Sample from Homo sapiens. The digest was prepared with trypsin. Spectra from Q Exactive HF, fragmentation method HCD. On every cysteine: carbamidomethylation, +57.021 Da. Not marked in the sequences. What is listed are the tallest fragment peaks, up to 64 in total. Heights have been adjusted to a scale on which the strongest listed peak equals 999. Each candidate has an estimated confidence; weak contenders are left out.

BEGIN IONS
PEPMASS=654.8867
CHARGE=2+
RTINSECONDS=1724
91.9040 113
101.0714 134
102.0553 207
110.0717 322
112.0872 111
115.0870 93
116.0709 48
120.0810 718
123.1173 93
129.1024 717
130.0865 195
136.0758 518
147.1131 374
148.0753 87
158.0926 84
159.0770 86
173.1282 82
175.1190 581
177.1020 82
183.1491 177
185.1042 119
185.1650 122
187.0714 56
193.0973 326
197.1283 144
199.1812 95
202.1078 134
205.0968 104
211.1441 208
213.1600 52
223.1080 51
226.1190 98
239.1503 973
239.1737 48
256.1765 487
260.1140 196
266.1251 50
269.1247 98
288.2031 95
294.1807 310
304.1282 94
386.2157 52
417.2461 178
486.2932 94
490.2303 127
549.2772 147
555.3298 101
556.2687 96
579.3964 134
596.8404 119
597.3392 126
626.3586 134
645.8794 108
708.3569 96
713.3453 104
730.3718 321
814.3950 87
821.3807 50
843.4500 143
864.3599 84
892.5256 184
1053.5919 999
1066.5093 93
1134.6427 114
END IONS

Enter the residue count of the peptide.
A total of 11 residues.

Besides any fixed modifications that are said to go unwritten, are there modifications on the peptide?
Nope.

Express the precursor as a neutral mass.
1307.759 Da [(m/z − 1.00728) × 2].

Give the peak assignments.
y1 +R 175.1190, y3 +LE 417.2461, y6 +PSE 730.3718, y7 +L 843.4500, y9 +PL 1053.5919, b2 +VR 256.1765, b5 +PLL 579.3964, b8 +PSE 892.5256, b10 +LE 1134.6427, y1-NH3 158.0926, y6-NH3 713.3453, y10-NH3²⁺ 596.8404, b2-NH3 239.1503, precursor-H2O²⁺ 645.8794, immonium E 102.0553, immonium R-NH3 112.0872, y10-NH3²⁺ iso1 597.3392

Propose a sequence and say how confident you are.
VRPLLPSELER
Confidence in the match: 99%